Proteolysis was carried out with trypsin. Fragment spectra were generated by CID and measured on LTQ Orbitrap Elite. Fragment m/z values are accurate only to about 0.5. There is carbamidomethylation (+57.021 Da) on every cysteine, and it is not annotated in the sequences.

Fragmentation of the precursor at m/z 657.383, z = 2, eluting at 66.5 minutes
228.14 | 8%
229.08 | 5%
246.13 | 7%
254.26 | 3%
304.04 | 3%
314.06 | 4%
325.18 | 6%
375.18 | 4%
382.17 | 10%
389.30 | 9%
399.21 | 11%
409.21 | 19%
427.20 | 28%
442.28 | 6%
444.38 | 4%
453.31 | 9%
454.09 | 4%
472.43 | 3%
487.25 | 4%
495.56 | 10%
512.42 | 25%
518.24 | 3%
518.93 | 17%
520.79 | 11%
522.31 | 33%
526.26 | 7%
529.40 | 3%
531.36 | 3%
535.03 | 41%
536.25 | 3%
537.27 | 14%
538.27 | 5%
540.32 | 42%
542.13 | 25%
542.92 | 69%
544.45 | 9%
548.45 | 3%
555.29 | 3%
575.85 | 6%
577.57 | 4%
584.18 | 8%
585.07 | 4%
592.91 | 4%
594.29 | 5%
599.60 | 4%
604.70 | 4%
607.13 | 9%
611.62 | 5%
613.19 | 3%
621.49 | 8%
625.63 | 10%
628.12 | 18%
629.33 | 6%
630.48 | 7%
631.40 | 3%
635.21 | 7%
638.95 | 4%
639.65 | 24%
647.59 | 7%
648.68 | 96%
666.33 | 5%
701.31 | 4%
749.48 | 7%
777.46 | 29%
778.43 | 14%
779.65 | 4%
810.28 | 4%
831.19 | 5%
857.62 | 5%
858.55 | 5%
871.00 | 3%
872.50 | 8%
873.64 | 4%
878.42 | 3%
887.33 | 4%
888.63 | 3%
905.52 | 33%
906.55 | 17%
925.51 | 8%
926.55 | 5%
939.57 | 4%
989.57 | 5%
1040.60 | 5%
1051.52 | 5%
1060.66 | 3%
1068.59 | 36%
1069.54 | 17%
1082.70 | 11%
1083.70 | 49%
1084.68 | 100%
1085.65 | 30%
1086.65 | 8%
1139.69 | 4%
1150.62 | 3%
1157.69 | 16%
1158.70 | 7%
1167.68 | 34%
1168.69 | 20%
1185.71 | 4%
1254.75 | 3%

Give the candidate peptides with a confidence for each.
  RPAPLLEQYVK [secure, 99%]

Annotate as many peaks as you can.
246.13: y2
409.21: y3
537.27: y4
666.33: y5
989.57: y8
495.56: y8++
1060.66: y9
1157.69: y10
254.26: b2
325.18: b3
777.46: b7
389.30: b7++
905.52: b8
453.31: b8++
1068.59: b9
535.03: b9++
1167.68: b10
228.14: y2-H2O
518.24: b5-NH3
630.48: b6-H2O
1051.52: b9-NH3
1150.62: b10-NH3
749.48: a7
1040.60: a9
648.68: precursor-H2O++
538.27: y4 M+1
778.43: b7 M+1
906.55: b8 M+1
1069.54: b9 M+1
1158.70: y10 M+1
1168.69: b10 M+1

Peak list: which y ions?
y2, y3, y4, y5, y8, y9 and y10.

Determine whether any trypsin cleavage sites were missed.
Count: 0.